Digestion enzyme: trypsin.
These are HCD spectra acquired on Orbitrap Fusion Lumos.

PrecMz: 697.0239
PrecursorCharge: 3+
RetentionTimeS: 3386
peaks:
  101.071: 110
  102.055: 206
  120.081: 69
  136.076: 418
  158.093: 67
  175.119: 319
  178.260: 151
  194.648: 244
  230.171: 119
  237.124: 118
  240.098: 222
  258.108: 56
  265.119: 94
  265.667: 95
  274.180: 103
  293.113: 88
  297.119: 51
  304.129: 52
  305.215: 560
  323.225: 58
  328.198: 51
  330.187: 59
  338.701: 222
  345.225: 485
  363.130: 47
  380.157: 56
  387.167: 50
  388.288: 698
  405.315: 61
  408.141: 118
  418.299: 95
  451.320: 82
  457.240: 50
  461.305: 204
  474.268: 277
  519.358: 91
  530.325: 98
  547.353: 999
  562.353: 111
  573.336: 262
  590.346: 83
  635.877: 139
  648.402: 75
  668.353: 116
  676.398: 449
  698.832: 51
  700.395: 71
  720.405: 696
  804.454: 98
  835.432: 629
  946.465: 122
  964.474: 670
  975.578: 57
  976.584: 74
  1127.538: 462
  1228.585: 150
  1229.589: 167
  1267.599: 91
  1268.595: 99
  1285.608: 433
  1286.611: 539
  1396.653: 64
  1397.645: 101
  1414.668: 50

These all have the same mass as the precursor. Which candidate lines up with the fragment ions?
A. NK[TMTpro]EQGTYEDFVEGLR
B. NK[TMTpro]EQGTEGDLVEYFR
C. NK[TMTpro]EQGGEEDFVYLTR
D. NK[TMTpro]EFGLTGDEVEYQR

Option A.

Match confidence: almost certain, 99%
Peak annotations: 175.12 -> y(1); 345.23 -> y(3); 474.27 -> y(4); 573.34 -> y(5); 720.41 -> y(6); 835.43 -> y(7); 964.47 -> y(8); 1127.54 -> y(9); 1228.59 -> y(10); 1285.61 -> y(11); 547.35 -> b(2); 274.18 -> b(2)++; 676.40 -> b(3); 338.70 -> b(3)++; 804.45 -> b(4); 158.09 -> y(1)-NH3; 328.20 -> y(3)-NH3; 457.24 -> y(4)-NH3; 946.47 -> y(8)-H2O; 1267.60 -> y(11)-H2O; 530.33 -> b(2)-NH3; 265.67 -> b(2)-NH3++; 330.19 -> b(3)-NH3++; 519.36 -> a(2); 648.40 -> a(3); 237.12 -> int. TY-CO; 240.10 -> int. EQ-H2O; 258.11 -> int. EQ; 265.12 -> int. TY; 293.11 -> int. YE; 408.14 -> int. YED; 562.35 -> int. K[TMTpro]E; 101.07 -> immonium Q; 102.06 -> immonium E; 120.08 -> immonium F; 136.08 -> immonium Y; 305.22 -> intact tag; 1229.59 -> y(10) M+1; 1268.60 -> y(11)-H2O M+1; 1286.61 -> y(11) M+1